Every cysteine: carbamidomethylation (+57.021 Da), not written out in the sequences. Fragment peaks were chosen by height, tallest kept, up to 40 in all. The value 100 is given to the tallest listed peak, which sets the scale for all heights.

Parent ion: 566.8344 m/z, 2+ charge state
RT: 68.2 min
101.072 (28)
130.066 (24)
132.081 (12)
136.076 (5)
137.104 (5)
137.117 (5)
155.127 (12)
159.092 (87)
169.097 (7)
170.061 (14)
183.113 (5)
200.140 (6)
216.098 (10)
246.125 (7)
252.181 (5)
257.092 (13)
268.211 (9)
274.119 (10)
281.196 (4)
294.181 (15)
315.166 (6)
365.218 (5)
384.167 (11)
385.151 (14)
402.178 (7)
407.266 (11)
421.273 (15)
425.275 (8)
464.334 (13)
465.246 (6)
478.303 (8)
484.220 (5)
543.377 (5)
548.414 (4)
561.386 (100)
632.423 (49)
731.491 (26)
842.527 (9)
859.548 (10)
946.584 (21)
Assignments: 155.127 y1 +K(+8), 268.211 y2 +L, 464.334 y4 +PV, 561.386 y5 +P, 281.196 y5(2+), 632.423 y6 +A, 731.491 y7 +V, 859.548 y8 +Q, 946.584 y9 +S, 274.119 b2 +WS, 402.178 b3 +Q, 137.117 y1-18, 842.527 y8-17, 384.167 b3-18, 385.151 b3-17, 484.220 b4-17, 246.125 a2, 169.097 int(AP), 216.098 int(SQ), 294.181 int(PPV), 315.166 int(SQV), 365.218 int(VAPP), 407.266 int(PPVL), 101.072 imm. Q, 159.092 imm. W
Peptide candidates:
  WSQVAPPVLK(+8) (99%)
Modifications: a heavy SILAC label on K10; Calculated mass: 1131.6532 Da; Error: +0.9 ppm; Share of listed intensity explained: 78%; Bonds covered: 8 of 9; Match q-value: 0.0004; Source protein: ER membrane protein complex subunit 1 (EMC1, Q8N766); Residues: 611-620; Taxon: Homo sapiens; Neutral mass: 1131.654 Da

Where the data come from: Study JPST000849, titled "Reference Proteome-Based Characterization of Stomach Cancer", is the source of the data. The sample under study is from Homo sapiens. Sample details: strain: MKN-45; material: cells; health: stomach cancer; fraction: fraction 7. Protease: trypsin. The instrument was Q Exactive, and the fragmentation method was HCD.